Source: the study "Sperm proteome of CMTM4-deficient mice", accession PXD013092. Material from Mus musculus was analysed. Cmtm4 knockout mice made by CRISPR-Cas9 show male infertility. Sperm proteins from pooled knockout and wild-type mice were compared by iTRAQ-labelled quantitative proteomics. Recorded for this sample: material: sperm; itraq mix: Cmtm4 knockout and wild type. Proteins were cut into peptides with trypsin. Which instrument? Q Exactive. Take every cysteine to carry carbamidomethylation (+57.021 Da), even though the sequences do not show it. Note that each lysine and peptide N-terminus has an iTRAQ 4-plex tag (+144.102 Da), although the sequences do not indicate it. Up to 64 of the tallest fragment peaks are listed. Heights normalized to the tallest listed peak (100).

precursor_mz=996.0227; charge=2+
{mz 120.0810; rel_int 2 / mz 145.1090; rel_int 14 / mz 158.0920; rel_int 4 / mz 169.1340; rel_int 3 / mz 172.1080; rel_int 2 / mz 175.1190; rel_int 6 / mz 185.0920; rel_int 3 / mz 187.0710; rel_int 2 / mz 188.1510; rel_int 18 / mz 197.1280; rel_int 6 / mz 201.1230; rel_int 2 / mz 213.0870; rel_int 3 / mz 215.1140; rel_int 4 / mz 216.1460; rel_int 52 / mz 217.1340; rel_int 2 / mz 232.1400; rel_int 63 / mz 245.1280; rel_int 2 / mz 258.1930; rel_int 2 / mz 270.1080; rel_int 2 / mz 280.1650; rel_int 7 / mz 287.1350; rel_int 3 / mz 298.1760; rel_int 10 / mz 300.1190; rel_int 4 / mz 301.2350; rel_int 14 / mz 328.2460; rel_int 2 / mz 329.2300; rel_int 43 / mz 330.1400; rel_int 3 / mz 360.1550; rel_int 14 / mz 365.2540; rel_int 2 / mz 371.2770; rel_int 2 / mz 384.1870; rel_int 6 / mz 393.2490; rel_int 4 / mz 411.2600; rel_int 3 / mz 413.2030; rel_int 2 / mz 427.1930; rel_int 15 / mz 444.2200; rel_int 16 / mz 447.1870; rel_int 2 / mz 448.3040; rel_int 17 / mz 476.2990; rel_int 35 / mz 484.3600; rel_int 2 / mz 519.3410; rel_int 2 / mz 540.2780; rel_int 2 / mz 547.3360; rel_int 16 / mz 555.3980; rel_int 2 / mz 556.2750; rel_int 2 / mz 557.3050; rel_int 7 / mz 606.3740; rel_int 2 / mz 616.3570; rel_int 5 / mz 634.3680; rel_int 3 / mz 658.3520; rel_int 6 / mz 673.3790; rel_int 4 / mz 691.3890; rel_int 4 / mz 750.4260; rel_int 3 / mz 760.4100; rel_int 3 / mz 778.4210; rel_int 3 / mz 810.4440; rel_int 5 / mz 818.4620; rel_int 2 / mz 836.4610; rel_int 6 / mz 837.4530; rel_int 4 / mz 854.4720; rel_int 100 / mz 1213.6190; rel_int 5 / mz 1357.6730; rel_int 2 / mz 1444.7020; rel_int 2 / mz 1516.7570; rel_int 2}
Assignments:
120.0810 → imm F
145.1090 → tag ion
158.0920 → y1-17
169.1340 → internal PV-28
175.1190 → y1
185.0920 → internal SP
188.1510 → a1
197.1280 → internal PV
201.1230 → internal VT
213.0870 → internal DP
215.1140 → y2-17
216.1460 → b1
217.1340 → internal PF-28
232.1400 → y2
245.1280 → internal PF
270.1080 → internal PDG
280.1650 → internal PVT-18
298.1760 → internal PVT
301.2350 → a2
329.2300 → b2
330.1400 → y3-17
360.1550 → internal PFD
411.2600 → internal PVTL
413.2030 → internal DPVT
427.1930 → y4-17
444.2200 → y4
447.1870 → internal SPFD
448.3040 → a3
476.2990 → b3
519.3410 → a4
540.2780 → y5-17
547.3360 → b4
556.2750 → internal PFDPV
557.3050 → y5
606.3740 → a5
616.3570 → b5-18
634.3680 → b5
658.3520 → y6
673.3790 → b6-18
691.3890 → b6
750.4260 → a7
760.4100 → b7-18
778.4210 → b7
836.4610 → y8-18
837.4530 → y8-17
854.4720 → y8
1213.6190 → y11
1357.6730 → y13
1444.7020 → y14
Peptide call: AIFASGSPFDPVTLPDGR - 99%
Share of listed intensity explained: 93%
Bonds covered: 13 of 17
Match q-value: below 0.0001
Organism: Mus musculus
Neutral mass: 1990.031 Da
Order not shown by the fragments: P8-D10, P11-V12, P15-D16